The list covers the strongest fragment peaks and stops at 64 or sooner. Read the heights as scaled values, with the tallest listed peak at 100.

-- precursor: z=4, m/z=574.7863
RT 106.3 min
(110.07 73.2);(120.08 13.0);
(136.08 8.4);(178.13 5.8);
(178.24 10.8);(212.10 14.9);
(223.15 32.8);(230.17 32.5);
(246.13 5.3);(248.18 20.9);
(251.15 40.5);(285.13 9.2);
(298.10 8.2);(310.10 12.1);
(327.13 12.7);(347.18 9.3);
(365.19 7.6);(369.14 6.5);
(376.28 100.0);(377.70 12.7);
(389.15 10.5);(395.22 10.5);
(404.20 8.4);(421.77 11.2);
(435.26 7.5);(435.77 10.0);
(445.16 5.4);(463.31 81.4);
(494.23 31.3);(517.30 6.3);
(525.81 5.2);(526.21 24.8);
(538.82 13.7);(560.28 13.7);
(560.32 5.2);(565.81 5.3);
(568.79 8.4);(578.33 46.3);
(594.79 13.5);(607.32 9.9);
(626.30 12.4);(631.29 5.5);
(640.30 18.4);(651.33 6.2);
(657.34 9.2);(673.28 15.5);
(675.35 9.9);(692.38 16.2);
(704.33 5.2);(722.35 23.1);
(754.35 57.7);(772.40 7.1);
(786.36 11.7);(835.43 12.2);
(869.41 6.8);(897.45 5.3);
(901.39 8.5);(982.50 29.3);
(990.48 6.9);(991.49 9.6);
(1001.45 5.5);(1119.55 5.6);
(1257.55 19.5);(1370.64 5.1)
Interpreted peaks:
y1: 376.28
y2: 463.31
Imm-H: 110.07
b12(2+): 754.35
y3: 578.33
b2: 251.15
a2: 223.15
intact tag: 230.17
b4: 494.23
b8: 982.50
internal-HC[Carbamidomethyl]ID: 526.21
b6: 722.35
b10(2+): 640.30
y4: 692.38
internal-PN: 212.10
b9(2+): 560.28
Imm-F: 120.08
internal-DPN: 327.13
b7: 835.43
y5(2+): 395.22
internal-C[Carbamidomethyl]ID: 389.15
y4-17: 675.35
b5: 607.32
b3-18: 347.18
internal-FH: 285.13
internal-HC[Carbamidomethyl]: 298.10
b3: 365.19
y5-17: 772.40
b9: 1119.55
b10-18(2+): 631.29
internal-FHC[Carbamidomethyl]: 445.16
y3-18: 560.32
b6-18: 704.33
Call: HLNEIDLFHC[Carbamidomethyl]IDPNDSK[TMT6plex] - 99%
Chemical formula: C97[13C]4H155N26[15N]O32S | Calculated mass: 2295.1157 Da | Mass error: +0.2 ppm | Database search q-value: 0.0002 | Protein: Prostaglandin E synthase 3 (PTGES3, A0ABI7X6Q5) | Residues: 53-69 | Protein's organism: Felis catus | Precursor neutral mass: 2295.116 Da

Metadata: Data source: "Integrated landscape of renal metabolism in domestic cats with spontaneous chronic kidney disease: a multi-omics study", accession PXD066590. Sample: Felis catus. Sample details: material: kidney cortex. Cleaved with trypsin. What were the spectra measured on? Orbitrap Fusion Lumos.